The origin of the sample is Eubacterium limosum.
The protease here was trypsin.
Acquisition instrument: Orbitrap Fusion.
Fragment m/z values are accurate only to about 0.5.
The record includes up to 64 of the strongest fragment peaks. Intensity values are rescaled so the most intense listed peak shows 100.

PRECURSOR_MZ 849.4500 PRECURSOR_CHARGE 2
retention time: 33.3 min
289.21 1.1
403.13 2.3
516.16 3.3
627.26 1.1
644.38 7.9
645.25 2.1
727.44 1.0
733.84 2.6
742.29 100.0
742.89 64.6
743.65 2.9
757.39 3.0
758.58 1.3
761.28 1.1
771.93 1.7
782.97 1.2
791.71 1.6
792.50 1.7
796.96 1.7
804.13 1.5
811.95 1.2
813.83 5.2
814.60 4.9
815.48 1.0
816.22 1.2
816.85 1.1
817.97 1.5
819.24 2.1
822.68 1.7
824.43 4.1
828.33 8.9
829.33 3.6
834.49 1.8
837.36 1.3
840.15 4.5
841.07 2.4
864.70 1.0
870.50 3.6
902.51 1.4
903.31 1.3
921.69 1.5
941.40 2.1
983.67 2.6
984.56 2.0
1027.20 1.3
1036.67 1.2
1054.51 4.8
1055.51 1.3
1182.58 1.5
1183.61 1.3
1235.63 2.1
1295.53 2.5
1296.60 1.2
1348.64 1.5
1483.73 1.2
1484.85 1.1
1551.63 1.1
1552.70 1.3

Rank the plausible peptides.
DVPC(+57.02)NEILIQINAAK, confident

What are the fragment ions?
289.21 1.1 [?]
403.13 2.3 [y4]
516.16 3.3 [y5]
627.26 1.1 [?]
644.38 7.9 [y6]
645.25 2.1 [y6 M+1]
727.44 1.0 [?]
733.84 2.6 [?]
742.29 100.0 [y13(2+)]
742.89 64.6 [?]
743.65 2.9 [?]
757.39 3.0 [y7]
758.58 1.3 [y7 M+1]
761.28 1.1 [?]
771.93 1.7 [?]
782.97 1.2 [?]
791.71 1.6 [?]
792.50 1.7 [?]
796.96 1.7 [?]
804.13 1.5 [?]
811.95 1.2 [?]
813.83 5.2 [?]
814.60 4.9 [?]
815.48 1.0 [?]
816.22 1.2 [?]
816.85 1.1 [?]
817.97 1.5 [?]
819.24 2.1 [?]
822.68 1.7 [?]
824.43 4.1 [?]
828.33 8.9 [b7]
829.33 3.6 [b7 M+1]
834.49 1.8 [?]
837.36 1.3 [?]
840.15 4.5 [?]
841.07 2.4 [?]
864.70 1.0 [?]
870.50 3.6 [y8]
902.51 1.4 [?]
903.31 1.3 [?]
921.69 1.5 [?]
941.40 2.1 [b8]
983.67 2.6 [y9]
984.56 2.0 [y9 M+1]
1027.20 1.3 [?]
1036.67 1.2 [?]
1054.51 4.8 [b9]
1055.51 1.3 [b9 M+1]
1182.58 1.5 [b10]
1183.61 1.3 [b10 M+1]
1235.63 2.1 [?]
1295.53 2.5 [b11]
1296.60 1.2 [b11 M+1]
1348.64 1.5 [?]
1483.73 1.2 [?]
1484.85 1.1 [?]
1551.63 1.1 [?]
1552.70 1.3 [?]

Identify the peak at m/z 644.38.
m/z 644.38 is assigned as y6, that is, the last 6 residues (QINAAK), charge 1+.

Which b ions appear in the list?
b7, b8, b9, b10 and b11.

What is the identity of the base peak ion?
Peak m/z 742.29 -> y13(2+): the last 13 residues (PCNEILIQINAAK), charge 2+.